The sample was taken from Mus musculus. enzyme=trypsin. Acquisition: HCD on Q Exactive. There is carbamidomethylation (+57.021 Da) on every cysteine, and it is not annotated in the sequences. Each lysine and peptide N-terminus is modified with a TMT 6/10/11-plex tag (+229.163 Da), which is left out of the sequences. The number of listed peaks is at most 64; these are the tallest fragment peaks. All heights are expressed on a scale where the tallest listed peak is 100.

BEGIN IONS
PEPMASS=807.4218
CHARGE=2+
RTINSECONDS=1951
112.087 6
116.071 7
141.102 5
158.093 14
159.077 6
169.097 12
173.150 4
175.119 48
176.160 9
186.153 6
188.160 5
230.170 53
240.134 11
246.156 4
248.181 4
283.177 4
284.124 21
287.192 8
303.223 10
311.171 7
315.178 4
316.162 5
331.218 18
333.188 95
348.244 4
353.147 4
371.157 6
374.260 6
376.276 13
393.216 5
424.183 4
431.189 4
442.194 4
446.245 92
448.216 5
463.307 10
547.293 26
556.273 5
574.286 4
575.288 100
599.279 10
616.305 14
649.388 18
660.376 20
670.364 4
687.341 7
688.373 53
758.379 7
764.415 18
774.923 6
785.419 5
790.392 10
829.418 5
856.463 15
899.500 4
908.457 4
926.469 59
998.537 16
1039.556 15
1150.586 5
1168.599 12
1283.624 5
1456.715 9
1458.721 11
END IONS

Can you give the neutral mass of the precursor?
Applying (m/z − 1.00728) × 2 yields 1612.829 Da.

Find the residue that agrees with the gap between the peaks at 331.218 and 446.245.
Gap of 115.027 observed, consistent with residue mass 115.027 for aspartate (D).

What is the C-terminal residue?
R = arginine.

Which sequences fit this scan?
* TDELPAAAPADSAR: 0.99

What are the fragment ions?
b3 575.288
y3 333.188
b2 446.245
y10 926.469
b4 688.373
intact tag 230.170
y1 175.119
a3 547.293
PAD internal 284.124
a4 660.376
b1 331.218
b8 998.537
b6 856.463
y11 1039.556
y6 616.305
y1-17 158.093
y12 1168.599
PA internal 169.097
PAA internal 240.134
a1 303.223
y6-17 599.279
y7 687.341
y8 758.379
PAAA internal 311.171
PADS internal 371.157
immonium R-17 112.087
SA internal 159.077
y12-18 1150.586
y4 448.216
b5 785.419
PA-28 internal 141.102
y3-17 316.162
y13 1283.624
y9 829.418
y10-18 908.457
y3-18 315.178
y2 246.156
y4-17 431.189
PADSA internal 442.194
b4-18 670.364

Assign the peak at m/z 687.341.
The annotation at m/z 687.341 is y7, which stands for the last 7 residues (APADSAR), charge 1+.

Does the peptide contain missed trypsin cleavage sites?
None were missed.